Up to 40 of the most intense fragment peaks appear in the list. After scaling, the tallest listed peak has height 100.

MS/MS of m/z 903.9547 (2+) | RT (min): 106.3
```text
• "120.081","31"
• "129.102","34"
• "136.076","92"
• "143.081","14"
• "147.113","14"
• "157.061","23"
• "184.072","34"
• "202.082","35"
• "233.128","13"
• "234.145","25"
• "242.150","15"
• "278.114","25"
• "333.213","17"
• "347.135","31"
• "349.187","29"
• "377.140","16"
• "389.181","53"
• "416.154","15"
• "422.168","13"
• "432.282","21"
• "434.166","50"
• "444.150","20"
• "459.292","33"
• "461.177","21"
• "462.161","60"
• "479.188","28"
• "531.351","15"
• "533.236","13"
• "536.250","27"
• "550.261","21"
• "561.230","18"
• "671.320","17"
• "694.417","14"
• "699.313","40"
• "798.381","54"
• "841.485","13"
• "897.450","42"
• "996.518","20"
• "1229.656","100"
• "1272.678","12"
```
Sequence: [+57.0215]-GSYGGVPYQFYVVVSK
Est. probability: 45%
Precursor neutral mass: 1805.895 Da
Fragment matches:
120.08	imm(F)
129.10	y1-H2O
136.08	imm(Y)
147.11	y1
184.07	b2-H2O
202.08	b2
234.15	y2
278.11	int(YGG)
333.21	y3
347.14	b3-H2O
389.18	int(PYQ)
422.17	b4
432.28	y4
461.18	b5-H2O
479.19	b5
531.35	y5
536.25	int(PYQF)
694.42	y6
699.31	int(PYQFY)
798.38	int(PYQFYV)
841.49	y7
1229.66	y10

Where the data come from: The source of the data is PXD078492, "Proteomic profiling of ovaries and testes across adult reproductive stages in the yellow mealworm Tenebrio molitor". This one is from Tenebrio molitor. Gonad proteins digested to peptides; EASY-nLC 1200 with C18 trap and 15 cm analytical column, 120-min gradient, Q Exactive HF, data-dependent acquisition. Conditions of this sample: material: ovary; time: 1 days post-eclosion. Proteolysis: trypsin. Acquisition: HCD on Q Exactive HF.